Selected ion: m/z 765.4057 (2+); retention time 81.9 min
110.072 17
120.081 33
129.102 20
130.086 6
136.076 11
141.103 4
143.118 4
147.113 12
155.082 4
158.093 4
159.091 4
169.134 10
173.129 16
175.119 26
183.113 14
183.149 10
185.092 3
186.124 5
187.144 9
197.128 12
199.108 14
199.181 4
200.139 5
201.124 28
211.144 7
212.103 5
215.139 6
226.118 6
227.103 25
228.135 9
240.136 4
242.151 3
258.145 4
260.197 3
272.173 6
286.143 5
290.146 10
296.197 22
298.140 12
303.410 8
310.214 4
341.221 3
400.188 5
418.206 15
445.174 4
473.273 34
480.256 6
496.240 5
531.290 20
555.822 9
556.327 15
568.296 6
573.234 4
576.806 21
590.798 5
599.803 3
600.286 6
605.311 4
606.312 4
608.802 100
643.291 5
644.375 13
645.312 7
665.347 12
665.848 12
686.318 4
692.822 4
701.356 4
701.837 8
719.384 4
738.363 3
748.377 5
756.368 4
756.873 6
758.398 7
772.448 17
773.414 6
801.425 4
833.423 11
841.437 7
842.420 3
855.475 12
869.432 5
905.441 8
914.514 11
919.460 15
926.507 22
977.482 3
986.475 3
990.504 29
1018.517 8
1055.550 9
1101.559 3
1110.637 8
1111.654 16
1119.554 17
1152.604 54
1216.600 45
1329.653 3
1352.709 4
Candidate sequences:
  ISLPEAM[+15.9949]QLLQDR (99%)
Elemental formula: C65H112N18O22S
Precursor error: +3.2 ppm
Matched intensity: 49%
Bond coverage: 9 of 12
From protein: Pre-rRNA-processing protein TSR1 homolog (TSR1, Q2NL82)
Protein positions: 94-106
Species: Homo sapiens
Annotated peaks: y1-NH3 (158.09), a2 (173.13), y1 (175.12), b2-H2O (183.11), b2 (201.12), y2 (290.15), b3-H2O (296.20), int PEA (298.14), y3 (418.21), int PEAM[+15.9949] (445.17), y4 (531.29), int PEAM[+15.9949]Q (573.23), y10-CH4SO^2 (576.81), y10-H2O^2 (599.80), y10-NH3^2 (600.29), y10^2 (608.80), y5 (644.38), y11^2 (665.35), y11^2 M+1 (665.85), int PEAM[+15.9949]QL (686.32), y7-CH4SO (855.48), y8-CH4SO (926.51), y8 (990.50), y9-CH4SO (1055.55), y9 (1119.55), y10-CH4SO (1152.60), y10 (1216.60)

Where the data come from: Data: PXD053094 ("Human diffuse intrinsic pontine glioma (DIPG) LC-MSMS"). Source species: Homo sapiens. Conditions of this sample: material: anti-Flag immunoprecipitate from whole-cell lysate; extract: Flag affinity pull-down, SDS-PAGE gel bands. Proteins were subjected to digestion with trypsin. Acquisition: HCD on Q Exactive HF.